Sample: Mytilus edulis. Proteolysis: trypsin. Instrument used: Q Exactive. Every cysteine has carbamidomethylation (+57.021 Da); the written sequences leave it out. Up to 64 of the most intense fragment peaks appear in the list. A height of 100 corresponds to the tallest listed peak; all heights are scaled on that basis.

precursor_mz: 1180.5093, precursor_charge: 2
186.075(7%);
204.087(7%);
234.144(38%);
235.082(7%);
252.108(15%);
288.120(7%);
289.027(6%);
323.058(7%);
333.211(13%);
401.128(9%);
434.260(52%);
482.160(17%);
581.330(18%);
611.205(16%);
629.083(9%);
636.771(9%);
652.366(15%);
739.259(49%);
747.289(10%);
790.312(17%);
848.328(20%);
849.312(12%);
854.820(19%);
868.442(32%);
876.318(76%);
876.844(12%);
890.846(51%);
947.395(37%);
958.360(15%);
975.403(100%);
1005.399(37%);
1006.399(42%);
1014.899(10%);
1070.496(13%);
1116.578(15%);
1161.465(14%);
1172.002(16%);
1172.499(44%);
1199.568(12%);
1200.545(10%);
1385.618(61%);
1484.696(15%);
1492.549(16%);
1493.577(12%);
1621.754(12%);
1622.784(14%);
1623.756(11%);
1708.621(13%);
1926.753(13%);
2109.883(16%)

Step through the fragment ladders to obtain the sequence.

Precursor m/z = 1180.5093, charge = 2+, neutral mass = 2359.004 Da.

We read the y series from the C-terminus, starting from water plus a proton (19.018):
y2 234.144: +215.126 = possibly K + S
y3 333.211: +99.067 = V
y4 434.260: +101.049 = T
y5 581.330: +147.070 = F
y6 652.366: +71.036 = A
y8 868.442: +216.076 = possibly D + T, or E + S
y10 1070.496: +202.054 = possibly D + S
y12 1385.618: +315.122 = possibly E + W
y13 1484.696: +99.078 = V
y14 1621.754: +137.058 = H
End of the y ladder to MH+: 738.26 = a gap, not read here

b fragments, read from the N-terminus, starting with one proton (1.007):
b2 252.108: +251.101 = possibly H + N
b4 482.160: +230.052 = a mass that would fit D + D
b5 611.205: +129.045 = E
b6 739.259: +128.054 = Q
b7 876.318: +137.059 = H
b8 975.403: +99.085 = V
b9 1161.465: +186.062 = W
b 1492.549: +331.084 = a gap, not read here
b 1708.621: +216.072 = possibly D + T, or E + S

Given the precursor mass, the b ion at 1161.465 and the y ion at 1070.496 break bonds that are 129.06 apart: E

These singly charged ions give only part of the sequence: [gap 251.101][gap 230.052]EQHVWE[gap 202.054][gap 216.072]AFTV[gap 215.126].

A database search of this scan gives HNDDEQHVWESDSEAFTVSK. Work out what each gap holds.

HN weighs 251.102, for the gap of 251.101.
DD weighs 230.054, for the gap of 230.052.
SD weighs 202.059, for the gap of 202.054.
SE weighs 216.075, for the gap of 216.072.
SK weighs 215.127, for the gap of 215.126.
Peptide mass: 2358.999 Da (calculated).

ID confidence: secure, 99%
Marked peaks: 234.14 = y2 | 333.21 = y3 | 434.26 = y4 | 581.33 = y5 | 652.37 = y6 | 868.44 = y8 | 1070.50 = y10 | 1385.62 = y12 | 1484.70 = y13 | 1621.75 = y14 | 252.11 = b2 | 482.16 = b4 | 611.21 = b5 | 739.26 = b6 | 876.32 = b7 | 975.40 = b8 | 1161.47 = b9 | 1492.55 = b12 | 790.31 = b13 2+ | 1708.62 = b14 | 854.82 = b14 2+ | 1926.75 = b16 | 235.08 = b2-NH3 | 958.36 = b8-NH3 | 1005.40 = b17-H2O 2+ | 848.33 = a7 | 947.40 = a8 | 1172.00 = parent-NH3 2+ | 288.12 = internal SEA | 1172.50 = parent-NH3 2+ M+1